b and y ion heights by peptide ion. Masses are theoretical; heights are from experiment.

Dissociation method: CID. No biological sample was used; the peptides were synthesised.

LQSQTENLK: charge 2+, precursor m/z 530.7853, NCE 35
242.150 26 b2
260.197 1 y2
329.182 3 b3
374.240 4 y3
457.241 3 b4
474.243 8 y8²⁺
503.282 5 y4
558.288 1 b5
604.330 8 y5
687.331 2 b6
732.389 7 y6
801.374 9 b7
819.421 100 y7
914.458 6 b8
947.479 2 y8

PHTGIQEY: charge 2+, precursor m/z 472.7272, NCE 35
182.081 55 y1
235.119 24 b2
253.640 2 b5²⁺
311.124 19 y2
317.669 13 b6²⁺
336.167 6 b3
382.190 65 b7²⁺
393.188 4 b4
439.182 30 y3
506.272 65 b5
552.266 2 y4
609.288 2 y5
634.331 87 b6
710.336 11 y6
763.373 100 b7

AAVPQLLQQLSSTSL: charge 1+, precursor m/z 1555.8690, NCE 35
580.345 12 b6
693.429 5 b7
735.388 2 y7
821.488 29 b8
863.447 10 y8
949.547 24 b9
976.531 4 y9
1062.631 68 b10
1089.615 3 y10
1149.663 47 b11
1236.695 29 b12
1314.726 100 y12
1337.742 69 b13
1413.795 13 y13
1424.774 37 b14

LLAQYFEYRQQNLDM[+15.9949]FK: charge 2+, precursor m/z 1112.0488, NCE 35
441.217 40 y3
556.244 10 y4
720.867 20 b11²⁺
783.371 20 y6
865.445 10 b7
911.429 20 y7
963.446 20 y14²⁺
965.462 20 b15²⁺
998.965 20 y15²⁺
1028.509 10 b8
1055.507 10 y16²⁺
1184.610 40 b9
1195.589 20 y9
1312.668 20 b10
1358.652 30 y10
1440.727 30 b11
1487.695 20 y11
1554.770 20 b12
1634.763 10 y12
1667.854 30 b13
1782.881 100 b14

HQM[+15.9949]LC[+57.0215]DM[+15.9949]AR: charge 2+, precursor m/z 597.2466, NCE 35
175.119 4 y1
246.156 8 y2
263.626 1 b4²⁺
266.125 37 b2
343.641 1 b5²⁺
391.170 9 y6²⁺
393.191 63 y3
413.160 9 b3
464.688 2 y7²⁺
474.672 4 b7²⁺
508.218 29 y4
510.191 3 b8²⁺
526.244 19 b4
528.717 56 y8²⁺
668.249 43 y5
686.275 6 b5
781.333 44 y6
801.302 60 b6
928.369 100 y7
948.337 4 b7
1019.374 5 b8
1056.427 19 y8

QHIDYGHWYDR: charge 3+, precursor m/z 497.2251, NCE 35
388.677 38 y5²⁺
417.188 50 y6²⁺
453.209 25 y3
498.720 75 y7²⁺
556.233 50 y8²⁺
612.775 100 y9²⁺
639.289 62 y4

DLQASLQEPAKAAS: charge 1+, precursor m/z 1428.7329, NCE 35
428.214 2 b4
515.246 3 b5
544.309 47 y6
628.330 6 b6
673.352 13 y7
756.389 11 b7
801.410 5 y8
885.431 50 b8
914.494 10 y9
982.484 2 b9
1001.526 20 y10
1053.521 9 b10
1072.563 13 y11
1181.616 5 b11
1200.622 8 y12
1252.653 95 b12
1313.706 69 y13
1323.690 100 b13

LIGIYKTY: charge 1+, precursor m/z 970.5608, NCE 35
283.129 1 y2
284.197 3 b3
397.281 8 b4
411.224 14 y3
560.344 23 b5
574.287 22 y4
687.371 3 y5
688.439 31 b6
744.393 24 y6
789.487 100 b7
857.477 3 y7